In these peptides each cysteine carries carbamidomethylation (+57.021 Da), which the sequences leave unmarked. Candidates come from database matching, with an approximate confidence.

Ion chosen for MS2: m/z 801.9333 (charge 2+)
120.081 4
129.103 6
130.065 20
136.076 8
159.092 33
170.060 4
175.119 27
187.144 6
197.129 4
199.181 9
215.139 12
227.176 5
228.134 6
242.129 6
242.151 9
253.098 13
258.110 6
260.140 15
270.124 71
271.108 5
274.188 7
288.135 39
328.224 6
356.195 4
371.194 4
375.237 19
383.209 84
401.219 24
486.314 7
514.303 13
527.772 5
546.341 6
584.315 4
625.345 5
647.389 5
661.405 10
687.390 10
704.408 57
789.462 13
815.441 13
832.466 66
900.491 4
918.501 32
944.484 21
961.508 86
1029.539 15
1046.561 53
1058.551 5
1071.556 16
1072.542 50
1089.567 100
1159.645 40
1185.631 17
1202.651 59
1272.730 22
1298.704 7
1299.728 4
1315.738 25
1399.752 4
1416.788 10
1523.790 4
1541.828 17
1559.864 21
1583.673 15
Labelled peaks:
mz,ion
175.119,y1 +R
1089.567,y10
1202.651,y11 +I
1315.738,y12 +I
288.135,b2 +TW
401.219,b3 +I
514.303,b4 +I
1071.556,y10-H2O
1072.542,y10-NH3
1185.631,y11-NH3
1298.704,y12-NH3
270.124,b2-H2O
383.209,b3-H2O
260.140,a2
187.144,internal-IT-CO
197.129,internal-IT-H2O
199.181,internal-II-CO
215.139,internal-IT
227.176,internal-II
328.224,internal-IIT
120.081,imm. F
159.092,imm. W
Proposed peptide: TWIITEFGAQALPR
How sure: fairly high
Close rivals: none close
PTMs: none; Chemical formula: C75H115N19O20; Theoretical neutral mass: 1601.8566 Da; Error: -2.8 ppm; Intensity explained: 48%; Bond coverage: 4 of 13; Organism: Enterobacter cloacae; Measured neutral mass: 1601.852 Da

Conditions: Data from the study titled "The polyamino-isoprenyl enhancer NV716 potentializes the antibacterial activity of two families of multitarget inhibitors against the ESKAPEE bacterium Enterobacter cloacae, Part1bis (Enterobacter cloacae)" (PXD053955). Species sampled: Enterobacter cloacae. Recorded for this sample: strain: ATCC 23355; material: cell lysate; extract: streptavidin enrichment of click-labelled proteins. Digestion: trypsin. Instrument of acquisition: Q Exactive Plus. Where isotope peaks gave a fragment's charge, it was converted to its singly charged m/z.